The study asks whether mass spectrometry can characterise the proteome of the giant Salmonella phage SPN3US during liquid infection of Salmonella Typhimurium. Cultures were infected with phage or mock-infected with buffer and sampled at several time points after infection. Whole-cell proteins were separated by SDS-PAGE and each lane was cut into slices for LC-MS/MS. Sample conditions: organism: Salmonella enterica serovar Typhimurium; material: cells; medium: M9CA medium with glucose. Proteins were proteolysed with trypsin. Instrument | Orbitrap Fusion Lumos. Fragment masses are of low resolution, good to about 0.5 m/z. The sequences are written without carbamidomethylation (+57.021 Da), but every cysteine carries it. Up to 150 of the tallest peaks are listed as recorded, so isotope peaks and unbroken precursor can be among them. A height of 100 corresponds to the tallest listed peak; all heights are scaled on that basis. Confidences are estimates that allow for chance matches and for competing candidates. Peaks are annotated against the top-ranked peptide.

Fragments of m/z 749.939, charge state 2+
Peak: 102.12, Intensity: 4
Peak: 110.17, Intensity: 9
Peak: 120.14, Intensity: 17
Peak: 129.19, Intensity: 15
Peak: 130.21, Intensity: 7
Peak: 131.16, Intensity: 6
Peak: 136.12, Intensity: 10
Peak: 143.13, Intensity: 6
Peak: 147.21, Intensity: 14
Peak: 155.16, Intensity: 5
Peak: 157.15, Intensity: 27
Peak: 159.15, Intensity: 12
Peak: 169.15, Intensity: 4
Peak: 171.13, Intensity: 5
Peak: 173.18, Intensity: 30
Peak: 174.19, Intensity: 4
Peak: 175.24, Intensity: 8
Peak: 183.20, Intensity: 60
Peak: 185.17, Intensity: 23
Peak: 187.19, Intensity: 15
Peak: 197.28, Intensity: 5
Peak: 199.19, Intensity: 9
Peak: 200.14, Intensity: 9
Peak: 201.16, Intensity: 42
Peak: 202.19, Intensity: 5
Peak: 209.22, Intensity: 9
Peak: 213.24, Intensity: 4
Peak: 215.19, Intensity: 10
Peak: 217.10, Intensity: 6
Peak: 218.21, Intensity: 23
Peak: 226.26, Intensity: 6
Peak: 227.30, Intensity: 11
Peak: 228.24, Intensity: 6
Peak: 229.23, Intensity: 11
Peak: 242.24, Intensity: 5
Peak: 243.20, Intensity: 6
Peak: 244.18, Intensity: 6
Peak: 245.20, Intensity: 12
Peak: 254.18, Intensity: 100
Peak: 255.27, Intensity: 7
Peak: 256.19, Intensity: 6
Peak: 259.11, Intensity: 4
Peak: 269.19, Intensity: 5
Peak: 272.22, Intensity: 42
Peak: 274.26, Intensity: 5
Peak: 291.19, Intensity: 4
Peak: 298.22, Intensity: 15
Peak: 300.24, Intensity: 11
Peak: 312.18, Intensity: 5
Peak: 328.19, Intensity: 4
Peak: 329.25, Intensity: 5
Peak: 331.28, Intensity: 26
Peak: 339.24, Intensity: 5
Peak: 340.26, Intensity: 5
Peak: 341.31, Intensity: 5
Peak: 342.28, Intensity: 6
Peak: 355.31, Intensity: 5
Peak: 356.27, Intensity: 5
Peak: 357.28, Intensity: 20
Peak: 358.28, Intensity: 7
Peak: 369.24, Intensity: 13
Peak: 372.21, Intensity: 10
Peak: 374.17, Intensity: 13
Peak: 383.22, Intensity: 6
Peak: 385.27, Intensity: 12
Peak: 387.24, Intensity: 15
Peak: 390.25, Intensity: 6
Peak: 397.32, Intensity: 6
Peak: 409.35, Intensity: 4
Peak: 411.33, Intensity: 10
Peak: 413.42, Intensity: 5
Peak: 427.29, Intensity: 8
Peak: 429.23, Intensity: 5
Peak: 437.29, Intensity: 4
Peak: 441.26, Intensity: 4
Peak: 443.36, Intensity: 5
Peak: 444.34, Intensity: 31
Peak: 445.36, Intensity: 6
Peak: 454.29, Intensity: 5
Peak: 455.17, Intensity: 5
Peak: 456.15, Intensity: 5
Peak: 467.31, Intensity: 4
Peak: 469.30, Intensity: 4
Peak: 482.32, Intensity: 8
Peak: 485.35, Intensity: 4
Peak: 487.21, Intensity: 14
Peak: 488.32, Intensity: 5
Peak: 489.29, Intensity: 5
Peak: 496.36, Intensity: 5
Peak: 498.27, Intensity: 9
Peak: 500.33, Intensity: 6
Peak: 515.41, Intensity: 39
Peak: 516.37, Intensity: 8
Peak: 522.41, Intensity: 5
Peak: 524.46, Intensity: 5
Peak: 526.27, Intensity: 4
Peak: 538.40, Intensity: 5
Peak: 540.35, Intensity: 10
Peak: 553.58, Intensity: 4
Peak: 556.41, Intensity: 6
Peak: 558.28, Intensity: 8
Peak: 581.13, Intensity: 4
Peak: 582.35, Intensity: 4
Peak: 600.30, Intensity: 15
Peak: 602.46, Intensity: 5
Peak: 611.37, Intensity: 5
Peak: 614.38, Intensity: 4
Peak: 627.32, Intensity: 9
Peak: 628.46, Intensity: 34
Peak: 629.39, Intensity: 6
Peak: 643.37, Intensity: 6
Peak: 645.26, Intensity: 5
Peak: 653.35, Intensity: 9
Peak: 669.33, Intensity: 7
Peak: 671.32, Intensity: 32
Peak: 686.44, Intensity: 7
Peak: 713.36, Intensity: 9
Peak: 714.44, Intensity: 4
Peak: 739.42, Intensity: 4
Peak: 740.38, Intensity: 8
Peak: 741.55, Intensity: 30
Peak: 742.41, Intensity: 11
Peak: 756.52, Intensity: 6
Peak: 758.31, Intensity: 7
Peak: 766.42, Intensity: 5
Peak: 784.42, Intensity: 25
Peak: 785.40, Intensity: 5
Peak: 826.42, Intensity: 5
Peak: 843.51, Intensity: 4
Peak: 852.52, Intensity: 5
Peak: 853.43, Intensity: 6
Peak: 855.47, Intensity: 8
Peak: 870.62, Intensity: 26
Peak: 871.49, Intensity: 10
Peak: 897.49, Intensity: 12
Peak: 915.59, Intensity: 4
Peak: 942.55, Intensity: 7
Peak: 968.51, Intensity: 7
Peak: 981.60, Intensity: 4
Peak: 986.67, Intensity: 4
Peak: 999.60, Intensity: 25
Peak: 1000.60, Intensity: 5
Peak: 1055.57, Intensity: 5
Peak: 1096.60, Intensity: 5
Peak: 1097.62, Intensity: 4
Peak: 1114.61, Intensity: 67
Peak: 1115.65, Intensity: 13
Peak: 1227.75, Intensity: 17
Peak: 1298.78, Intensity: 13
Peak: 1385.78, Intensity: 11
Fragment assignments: 147.21 y1, 218.21 y2, 331.28 y3, 444.34 y4, 515.41 y5, 628.46 y6, 741.55 y7, 870.62 y8, 999.60 y9, 1114.61 y10, 1227.75 y11, 1298.78 y12, 1385.78 y13, 201.16 b2, 272.22 b3, 385.27 b4, 500.33 b5, 629.39 b6, 758.31 b7, 871.49 b8, 1055.57 b10, 129.19 y1-18, 427.29 y4-17, 498.27 y5-17, 981.60 y9-18, 183.20 b2-18, 254.18 b3-18, 482.32 b5-18, 740.38 b7-18, 853.43 b8-18, 173.18 a2, 357.28 a4, 843.51 a8, 445.36 y4 iso1, 516.37 y5 iso1, 742.41 y7 iso1, 1000.60 y9 iso1, 1115.65 y10 iso1
Sequence: ISALDEELLALLAK (99%)
Modifications: none
Bonds covered: 13 of 13
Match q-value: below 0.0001
Measured neutral mass: 1497.863 Da
Order not fixed by the main ion series: none